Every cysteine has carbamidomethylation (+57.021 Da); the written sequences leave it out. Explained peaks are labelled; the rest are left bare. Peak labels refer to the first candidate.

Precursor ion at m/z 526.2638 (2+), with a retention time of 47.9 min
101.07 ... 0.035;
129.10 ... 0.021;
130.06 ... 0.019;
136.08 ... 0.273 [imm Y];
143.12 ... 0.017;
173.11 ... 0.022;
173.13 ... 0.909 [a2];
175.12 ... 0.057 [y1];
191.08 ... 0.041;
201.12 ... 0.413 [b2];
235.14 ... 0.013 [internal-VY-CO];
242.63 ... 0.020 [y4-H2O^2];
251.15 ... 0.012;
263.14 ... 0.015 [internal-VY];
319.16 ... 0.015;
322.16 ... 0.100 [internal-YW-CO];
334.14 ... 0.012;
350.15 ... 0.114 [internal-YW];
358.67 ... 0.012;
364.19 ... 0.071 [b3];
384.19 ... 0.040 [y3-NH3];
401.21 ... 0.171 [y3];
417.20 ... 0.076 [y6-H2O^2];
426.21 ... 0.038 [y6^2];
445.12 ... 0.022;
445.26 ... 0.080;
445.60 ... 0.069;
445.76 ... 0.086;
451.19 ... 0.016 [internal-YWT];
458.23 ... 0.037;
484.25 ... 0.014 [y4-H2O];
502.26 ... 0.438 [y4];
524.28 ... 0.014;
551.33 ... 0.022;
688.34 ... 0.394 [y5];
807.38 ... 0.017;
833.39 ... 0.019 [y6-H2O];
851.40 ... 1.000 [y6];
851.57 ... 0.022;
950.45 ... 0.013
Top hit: TVYWTPER
Confidence: 0.99
Modifications: none; Molecular formula: C49H70N12O14; Calculated monoisotopic mass: 1050.5134 Da; Cleavages seen: 5 of 7; Organism: Homo sapiens; Measured neutral mass: 1050.513 Da; Peptide ends: one end was not made by the enzyme; Stretches of unproven order: T1-V2, P6-E7

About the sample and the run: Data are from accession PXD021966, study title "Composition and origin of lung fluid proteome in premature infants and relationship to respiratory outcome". organism=Homo sapiens. Proteins were cut into peptides with trypsin. Acquisition: HCD on Q Exactive.